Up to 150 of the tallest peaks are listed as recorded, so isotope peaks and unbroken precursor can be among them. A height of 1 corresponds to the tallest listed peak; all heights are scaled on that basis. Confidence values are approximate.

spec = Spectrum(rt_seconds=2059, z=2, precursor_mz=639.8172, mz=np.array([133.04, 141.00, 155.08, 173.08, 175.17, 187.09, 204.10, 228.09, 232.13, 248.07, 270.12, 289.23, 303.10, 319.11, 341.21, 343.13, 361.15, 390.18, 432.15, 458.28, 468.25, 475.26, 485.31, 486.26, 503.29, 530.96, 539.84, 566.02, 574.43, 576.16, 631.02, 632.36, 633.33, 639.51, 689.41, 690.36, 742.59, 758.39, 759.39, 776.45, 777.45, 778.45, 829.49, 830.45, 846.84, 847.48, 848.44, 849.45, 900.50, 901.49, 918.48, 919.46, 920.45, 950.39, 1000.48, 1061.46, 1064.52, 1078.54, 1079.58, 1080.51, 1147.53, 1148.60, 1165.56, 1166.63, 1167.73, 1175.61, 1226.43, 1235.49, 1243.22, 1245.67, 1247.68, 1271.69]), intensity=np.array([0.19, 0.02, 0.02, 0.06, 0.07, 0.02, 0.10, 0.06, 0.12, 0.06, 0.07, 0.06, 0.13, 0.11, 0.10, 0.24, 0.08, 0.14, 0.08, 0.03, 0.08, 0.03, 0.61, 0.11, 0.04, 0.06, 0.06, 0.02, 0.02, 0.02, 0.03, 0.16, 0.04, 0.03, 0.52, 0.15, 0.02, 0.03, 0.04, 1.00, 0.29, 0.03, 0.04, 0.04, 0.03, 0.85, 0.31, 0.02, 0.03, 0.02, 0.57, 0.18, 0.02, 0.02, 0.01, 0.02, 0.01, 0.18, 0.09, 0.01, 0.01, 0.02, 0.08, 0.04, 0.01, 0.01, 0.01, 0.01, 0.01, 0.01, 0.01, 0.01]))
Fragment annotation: none
Sequence: none found
Neutral mass: 1277.620 Da

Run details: The sample was obtained from Homo sapiens. Recorded for this sample: strain: HEK293T; material: cells; extract: GFP-Trap immunoprecipitate, on-bead tryptic digest. Digestion was done with trypsin. Acquired on Orbitrap Fusion with HCD. Expect fragment mass errors of up to 0.5 m/z.